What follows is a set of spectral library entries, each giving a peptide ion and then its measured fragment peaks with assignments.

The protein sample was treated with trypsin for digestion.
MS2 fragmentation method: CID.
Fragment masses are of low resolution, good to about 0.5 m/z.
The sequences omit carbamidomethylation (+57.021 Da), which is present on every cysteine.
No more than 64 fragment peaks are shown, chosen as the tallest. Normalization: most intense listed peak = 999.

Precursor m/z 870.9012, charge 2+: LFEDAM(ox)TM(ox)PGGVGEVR
770.15 / 999 <y(8)>
771.11 / 549 <y(8) 13C>
838.80 / 285
971.06 / 241 <b(8)>
953.01 / 229 <b(8)-H2O>
771.98 / 173
954.09 / 165 <b(8)-H2O 13C>
460.12 / 158 <y(4)>
972.06 / 157 <b(8) 13C>
917.19 / 120 <y(9)>
740.86 / 102 <y(14)++>
839.74 / 92
1281.12 / 92 <b(12)>
1018.16 / 90 <y(10)>
861.71 / 85 <p-H2O++>
1019.26 / 85
907.18 / 84
973.03 / 81
908.09 / 71
853.19 / 71
918.15 / 70 <y(9) 13C>
824.03 / 68 <b(7)>
1166.18 / 65
955.11 / 63
723.11 / 62 <b(6)>
1282.07 / 61 <b(12) 13C>
829.98 / 60
1351.29 / 59 <y(13)>
805.98 / 54 <b(7)-H2O>
1236.28 / 53 <y(12)>
461.10 / 50 <y(4) 13C>
274.02 / 50 <y(2)>
1165.11 / 48
862.49 / 47
889.10 / 45
830.99 / 42
1020.05 / 42
1567.13 / 40
723.90 / 39
1352.21 / 39 <y(13) 13C>
1167.27 / 36
807.03 / 35 <b(7)-H2O 13C>
615.99 / 32 <y(6)>
890.14 / 32
1283.14 / 30
560.05 / 30
773.09 / 29
559.18 / 29 <y(5)>
1263.11 / 27
673.18 / 27 <y(7)>
577.06 / 27
741.96 / 26
1237.33 / 24 <y(12) 13C>
1182.39 / 24 <b(11)>
659.04 / 24
390.23 / 24
694.05 / 23
731.77 / 23
918.99 / 21
704.94 / 21 <b(6)-H2O>
1468.27 / 21
769.39 / 21
1264.20 / 20
1238.17 / 20
Est. probability: 99%

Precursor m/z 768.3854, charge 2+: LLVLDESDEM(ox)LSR
746.33 / 999
1098.21 / 576
635.05 / 526
748.03 / 520
750.99 / 462
1041.27 / 436
729.23 / 434
759.33 / 400 <p-H2O++>
742.55 / 377
1097.12 / 358 <y(9)>
656.03 / 333
751.90 / 329
760.38 / 328
1099.16 / 316
655.28 / 309 <y(11)++>
326.10 / 301 <b(3)>
749.83 / 288
944.13 / 274
853.05 / 262 <y(7)>
757.97 / 260
737.34 / 255
1210.14 / 232 <y(10)>
904.19 / 228
721.27 / 223
521.21 / 222
716.53 / 219
741.07 / 219
683.22 / 217 <b(6)>
719.31 / 212
885.83 / 211
702.13 / 209
715.41 / 206
441.12 / 205
1211.22 / 201 <y(10) 13C>
736.36 / 197
641.57 / 196
983.11 / 192
854.14 / 191
733.30 / 184
728.03 / 184
730.24 / 181
349.93 / 178
738.75 / 168
668.35 / 164
1310.35 / 158
554.14 / 152 <b(5)>
744.75 / 151
982.19 / 149 <y(8)>
651.16 / 146 <y(5)>
689.06 / 142
1328.43 / 141
1100.28 / 140
999.28 / 140
761.08 / 136
738.03 / 134
522.02 / 134
755.80 / 131
711.71 / 128 <y(12)++>
748.85 / 127
756.90 / 127
984.17 / 126
664.13 / 121
439.17 / 119 <b(4)>
1000.25 / 114
Est. probability: 99%

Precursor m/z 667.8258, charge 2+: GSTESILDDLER
760.12 / 999 <y(6)>
649.73 / 996
647.04 / 818 <y(5)>
658.60 / 796 <p-H2O++>
429.95 / 709
761.02 / 565 <y(6) 13C>
428.94 / 544
650.67 / 502
586.69 / 492
430.91 / 473
655.52 / 464
651.95 / 425
552.04 / 395
641.38 / 390
532.15 / 344 <y(4)>
648.11 / 327 <y(5) 13C>
960.25 / 316 <y(8)>
659.57 / 294
652.94 / 278
575.11 / 276 <b(6)>
540.06 / 252
635.53 / 252
628.14 / 249
557.10 / 245 <b(6)-H2O>
640.27 / 245
595.54 / 237
645.15 / 227
961.19 / 223 <y(8) 13C>
533.07 / 216
636.75 / 213
322.05 / 212
688.13 / 212 <b(7)>
539.08 / 202
873.16 / 194 <y(7)>
587.43 / 193
807.66 / 190
660.58 / 181
646.08 / 177
488.80 / 173
763.21 / 170
421.08 / 169
803.17 / 168 <b(8)>
340.87 / 163
648.91 / 159
975.13 / 159
417.09 / 155 <y(3)>
644.10 / 152
900.93 / 147
596.19 / 147
642.47 / 147
604.10 / 146
656.46 / 145
651.29 / 144
874.21 / 144
565.42 / 142
626.33 / 136
531.01 / 134
813.06 / 133
354.97 / 132
637.83 / 124
630.77 / 122
632.79 / 122
762.11 / 120
657.28 / 120
Est. probability: 98%